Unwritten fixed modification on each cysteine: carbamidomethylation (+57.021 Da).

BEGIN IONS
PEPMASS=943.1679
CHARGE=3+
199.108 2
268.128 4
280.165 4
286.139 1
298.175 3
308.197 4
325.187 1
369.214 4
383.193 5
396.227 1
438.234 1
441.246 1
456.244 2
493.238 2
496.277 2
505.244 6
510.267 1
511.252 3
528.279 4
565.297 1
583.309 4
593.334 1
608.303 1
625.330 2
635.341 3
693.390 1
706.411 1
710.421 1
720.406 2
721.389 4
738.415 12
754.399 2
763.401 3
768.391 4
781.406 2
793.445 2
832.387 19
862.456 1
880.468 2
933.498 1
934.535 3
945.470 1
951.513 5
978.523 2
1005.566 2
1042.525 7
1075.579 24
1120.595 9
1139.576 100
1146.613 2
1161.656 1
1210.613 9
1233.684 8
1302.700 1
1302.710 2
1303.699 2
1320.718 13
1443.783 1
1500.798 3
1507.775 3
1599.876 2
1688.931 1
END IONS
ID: IGAATNPIPVADISPTVAPPIPSE[+14.0157]PM[+15.9949]NK, 85%
Mods: methylation on E24 and oxidation on M26 | Theoretical neutral mass: 2826.4837 Da | Matched intensity: 90% | Bond coverage: 14 of 27 | Measured neutral mass: 2826.482 Da
Labelled peaks:
* 199.108 = internal-PT
* 280.165 = internal-ISP-H2O
* 286.139 = internal-VAD
* 298.175 = internal-ISP
* 308.197 = internal-PIP
* 325.187 = internal-NPI
* 369.214 = internal-PTVA
* 383.193 = internal-PVAD
* 396.227 = b5-H2O
* 441.246 = y4-CH4SO
* 496.277 = internal-PVADI
* 505.244 = y4
* 510.267 = b6-H2O
* 511.252 = b6-NH3
* 528.279 = b6
* 583.309 = internal-PVADIS
* 593.334 = internal-PIPVAD
* 608.303 = b7-NH3
* 625.330 = b7
* 635.341 = internal-PPIPSE[+14.0157]
* 710.421 = a8
* 720.406 = b8-H2O
* 721.389 = b8-NH3
* 738.415 = b8
* 754.399 = y14²⁺
* 768.391 = y7-CH4SO
* 832.387 = y7
* 934.535 = b10
* 945.470 = y8
* 978.523 = y9-CH4SO
* 1005.566 = b11
* 1042.525 = y9
* 1075.579 = y10-CH4SO
* 1120.595 = b12
* 1139.576 = y10
* 1146.613 = y11-CH4SO
* 1210.613 = y11
* 1233.684 = b13
* 1302.700 = b14-H2O
* 1303.699 = b14-NH3
* 1320.718 = b14
* 1443.783 = y14-CH4SO
* 1500.798 = b16-H2O
* 1507.775 = y14
* 1599.876 = b17-H2O
* 1688.931 = b18

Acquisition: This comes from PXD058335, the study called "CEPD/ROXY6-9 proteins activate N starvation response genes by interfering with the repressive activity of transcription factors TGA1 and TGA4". The material is from Arabidopsis thaliana. Experimental condition: strain: Col-0; material: root; treatment: biotin 150 µM, 1 h; extract: streptavidin pull-down of biotinylated proteins. The proteins had been digested by trypsin. Spectra from Q Exactive HF. Charge deconvolution was applied to those fragments whose charge was readable.